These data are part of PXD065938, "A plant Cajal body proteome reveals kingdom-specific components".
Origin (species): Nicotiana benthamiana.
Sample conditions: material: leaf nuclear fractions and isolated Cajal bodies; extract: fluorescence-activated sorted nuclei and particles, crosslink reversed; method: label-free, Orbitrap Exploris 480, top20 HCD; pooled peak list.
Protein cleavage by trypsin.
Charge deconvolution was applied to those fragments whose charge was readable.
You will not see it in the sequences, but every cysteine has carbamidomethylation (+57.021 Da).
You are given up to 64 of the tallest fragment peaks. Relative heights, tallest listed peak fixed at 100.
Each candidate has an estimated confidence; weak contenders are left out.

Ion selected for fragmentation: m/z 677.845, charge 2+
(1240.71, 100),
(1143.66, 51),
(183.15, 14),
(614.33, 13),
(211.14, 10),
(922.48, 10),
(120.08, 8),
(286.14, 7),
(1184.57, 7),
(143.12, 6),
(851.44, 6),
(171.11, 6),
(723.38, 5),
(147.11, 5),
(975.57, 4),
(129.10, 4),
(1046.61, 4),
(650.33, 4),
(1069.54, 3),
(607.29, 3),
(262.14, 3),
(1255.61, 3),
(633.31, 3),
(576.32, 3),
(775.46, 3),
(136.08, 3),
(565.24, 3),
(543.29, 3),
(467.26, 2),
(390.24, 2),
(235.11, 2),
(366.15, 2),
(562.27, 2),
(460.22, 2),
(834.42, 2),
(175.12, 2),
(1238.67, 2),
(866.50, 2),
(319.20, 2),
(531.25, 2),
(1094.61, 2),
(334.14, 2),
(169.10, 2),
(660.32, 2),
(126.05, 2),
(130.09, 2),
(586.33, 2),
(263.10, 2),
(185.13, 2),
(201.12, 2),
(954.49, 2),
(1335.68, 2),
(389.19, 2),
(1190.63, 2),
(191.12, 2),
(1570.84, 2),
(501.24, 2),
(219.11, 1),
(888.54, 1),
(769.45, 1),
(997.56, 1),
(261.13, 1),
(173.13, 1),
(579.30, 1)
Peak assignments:
120.08  F immonium
129.10  y1-18
130.09  y1-17
143.12  a2
147.11  y1
171.11  b2
201.12  y2-17
286.14  b3
319.20  y3
334.14  internal-ADF
390.24  y4
576.32  y5
723.38  y6
834.42  y7-17
851.44  y7
922.48  y8
1069.54  y9
1184.57  y10
1255.61  y11
Sequence: VADFAQFWATAK - confident, 99%
PTMs: none; Molecular formula: C65H91N15O17; Calculated monoisotopic mass: 1353.6717 Da; Share of listed intensity explained: 24%; Backbone bonds with an ion: 10 of 11; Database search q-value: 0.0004; Observed mass: 1353.675 Da; Residues whose order the peaks leave open: T10-A11